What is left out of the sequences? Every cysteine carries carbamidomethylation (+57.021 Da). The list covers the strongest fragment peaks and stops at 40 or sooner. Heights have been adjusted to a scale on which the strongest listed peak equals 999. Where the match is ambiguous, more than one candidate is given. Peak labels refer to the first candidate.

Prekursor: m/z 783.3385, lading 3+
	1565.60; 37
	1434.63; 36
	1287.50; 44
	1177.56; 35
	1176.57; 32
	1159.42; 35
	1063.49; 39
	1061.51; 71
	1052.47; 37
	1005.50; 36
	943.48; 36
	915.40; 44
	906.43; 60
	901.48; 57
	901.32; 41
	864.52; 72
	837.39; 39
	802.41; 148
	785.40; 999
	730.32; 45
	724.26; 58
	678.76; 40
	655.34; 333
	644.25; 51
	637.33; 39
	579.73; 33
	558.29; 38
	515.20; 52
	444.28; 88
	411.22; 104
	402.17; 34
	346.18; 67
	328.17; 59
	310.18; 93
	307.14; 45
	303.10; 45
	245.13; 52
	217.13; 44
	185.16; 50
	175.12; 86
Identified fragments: y2 +YK 310.18 | y3 +T 411.22 | y4 +F 558.29 | y5 +P 655.34 | y6 +F 802.41 | y7 +V 901.48 | y8 +C 1061.51 | y11 +DEE 1434.63 | b9++ 515.20 | b10++ +E 579.73 | b11 +E 1287.50 | b11++ 644.25 | b12++ +C 724.26 | y5-H2O 637.33 | int FP-CO 217.13 | int FP 245.13 | int PFT-H2O 328.17 | int PFT 346.18
Top candidate: KSSEESHEDEECVFPFTYK
Chance of being right: 99%
Modified residues: only the fixed ones; Theoretical neutral mass: 2346.9951 Da; Intensity explained: 41%; Protein match: Binder of sperm 1 (rsvp14, B7VBV2); Position in protein: 33-51; Specificity: one end was not made by the enzyme

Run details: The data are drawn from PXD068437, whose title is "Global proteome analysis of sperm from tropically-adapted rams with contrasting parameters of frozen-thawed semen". The analysed material came from Ovis aries. Conditions of this sample: strain: hair sheep. Digested with trypsin. The mass spectrometer was Q Exactive Plus.